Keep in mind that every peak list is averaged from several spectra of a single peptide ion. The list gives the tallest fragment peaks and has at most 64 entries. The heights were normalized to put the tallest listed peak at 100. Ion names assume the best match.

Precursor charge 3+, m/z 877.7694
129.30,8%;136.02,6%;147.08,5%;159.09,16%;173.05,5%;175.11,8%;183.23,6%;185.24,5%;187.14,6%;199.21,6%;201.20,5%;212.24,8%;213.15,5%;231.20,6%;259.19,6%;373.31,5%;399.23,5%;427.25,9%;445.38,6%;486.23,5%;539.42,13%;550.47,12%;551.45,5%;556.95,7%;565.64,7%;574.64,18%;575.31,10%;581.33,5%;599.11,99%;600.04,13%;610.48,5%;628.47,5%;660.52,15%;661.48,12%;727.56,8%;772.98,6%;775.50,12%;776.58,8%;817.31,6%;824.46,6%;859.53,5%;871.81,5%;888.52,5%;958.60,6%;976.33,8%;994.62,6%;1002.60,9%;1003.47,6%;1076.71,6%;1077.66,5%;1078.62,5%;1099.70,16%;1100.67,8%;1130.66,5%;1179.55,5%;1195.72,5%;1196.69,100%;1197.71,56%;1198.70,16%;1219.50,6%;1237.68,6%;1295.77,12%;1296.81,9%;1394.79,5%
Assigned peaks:
W immonium: 159.09
y1: 175.11
a2: 231.20
b2: 259.19
y3: 373.31
b3-18: 427.25
y10^2+: 550.47
y11^2+: 599.11
y6: 660.52
y7: 775.50
y7 13C: 776.58
y8: 888.52
b8: 994.62
y9: 1002.60
y9 13C: 1003.47
y10: 1099.70
y10 13C: 1100.67
y11: 1196.69
y11 13C: 1197.71
b11-18: 1219.50
b11: 1237.68
y12: 1295.77
y12 13C: 1296.81
y13: 1394.79
Candidate sequences:
1. EEWFSDTVTAAVVPPNIDSAEVVR, 0.99
Modifications: none
Molecular formula: C117H179N29O40
Matched intensity: 62%
Bond coverage: 12 of 23
Order not shown by the fragments: W3-V8, T9-A11, S19-E21

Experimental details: The sample material stems from Zea mays. Dissociation method: HCD. Fragment tolerance: 0.5 m/z.